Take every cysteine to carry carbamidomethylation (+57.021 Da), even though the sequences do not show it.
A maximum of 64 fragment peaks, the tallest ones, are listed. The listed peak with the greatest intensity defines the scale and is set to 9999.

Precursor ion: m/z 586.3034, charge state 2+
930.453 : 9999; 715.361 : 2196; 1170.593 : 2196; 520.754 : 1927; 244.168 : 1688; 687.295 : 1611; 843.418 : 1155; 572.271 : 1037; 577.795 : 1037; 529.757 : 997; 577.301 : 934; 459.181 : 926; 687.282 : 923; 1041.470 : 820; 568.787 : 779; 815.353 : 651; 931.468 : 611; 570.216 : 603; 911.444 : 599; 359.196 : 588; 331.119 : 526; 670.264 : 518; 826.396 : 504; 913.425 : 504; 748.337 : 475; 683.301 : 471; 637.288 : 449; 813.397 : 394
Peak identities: 244.168 -> y(2)+ +PK, 359.196 -> y(3)+ +D, 715.361 -> y(6)+ +DQI, 843.418 -> y(7)+ +Q, 930.453 -> y(8)+ +S, 529.757 -> y(9)++ +Q, 572.271 -> b(5)+, 813.397 -> b(7)+ +QI, 826.396 -> y(7)-NH3+, 913.425 -> y(8)-NH3+, 1041.470 -> y(9)-NH3+, 520.754 -> y(9)-H2O++, 683.301 -> b(6)-NH3+, 577.301 -> p-H2O++, 577.795 -> p-NH3++, 459.181 -> internal QSQD
Suggested sequence: IQSQDQIDPK
Est. probability: 0.99
Molecular formula: C49H82N14O19; Mass error: +3.6 ppm; Share of listed intensity explained: 72%; Bonds covered: 7 of 9; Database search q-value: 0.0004; Protein match: Capsid and scaffold protein (A0A6M4B771); Protein positions: 248-257; Residues whose order the peaks leave open: Q6-I7, P9-K10

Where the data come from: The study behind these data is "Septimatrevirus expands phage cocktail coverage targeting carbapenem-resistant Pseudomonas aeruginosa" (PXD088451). Enzyme used for proteolysis: trypsin. Mass spectrometer used: timsTOF HT.